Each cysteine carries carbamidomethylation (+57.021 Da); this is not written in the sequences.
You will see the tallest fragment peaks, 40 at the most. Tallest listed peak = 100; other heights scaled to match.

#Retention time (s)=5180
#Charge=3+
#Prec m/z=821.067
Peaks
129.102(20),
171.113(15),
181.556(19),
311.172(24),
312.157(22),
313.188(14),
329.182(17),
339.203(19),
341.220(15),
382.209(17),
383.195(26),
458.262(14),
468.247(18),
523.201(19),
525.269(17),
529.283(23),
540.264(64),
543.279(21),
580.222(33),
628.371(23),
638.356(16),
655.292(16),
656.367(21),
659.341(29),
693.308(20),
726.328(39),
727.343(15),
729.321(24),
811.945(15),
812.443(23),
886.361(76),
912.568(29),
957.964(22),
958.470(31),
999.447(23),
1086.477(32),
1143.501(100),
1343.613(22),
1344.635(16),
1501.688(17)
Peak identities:
* 540.264 = y4
* 655.292 = y5 +D
* 726.328 = y6 +A
* 886.361 = y7 +C
* 999.447 = y8 +L
* 1086.477 = y9 +S
* 1143.501 = y10 +G
* 1343.613 = y12 +SI
* 1501.688 = y14 +SA
* 957.964 = y18++
* 329.182 = b3 +QSI
* 311.172 = b3-H2O
* 312.157 = b3-NH3
* 382.209 = b4-H2O
* 383.195 = b4-NH3
* 529.283 = b5-H2O
* 171.113 = int. IG
* 313.188 = int. PSK
* 958.470 = y18++ isotope
Candidate sequences:
#1 QSIAFPSKTSASIGSLCADARMY | 0.99
PTMs: only the fixed ones; Chemical formula: C105H169N29O35S2; Monoisotopic mass: 2460.1777 Da; Bond coverage: 11 of 22; Protein's organism: Homo sapiens; Observed mass: 2460.179 Da; Stretches of unproven order: Q1-I3, A4-F5, P6-T9, S10-A11, S12-I13, A20-Y23

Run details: The origin of the sample is Homo sapiens. Digestion of the proteins employed chymotrypsin. MS2 spectra: HCD, acquired on Orbitrap Eclipse.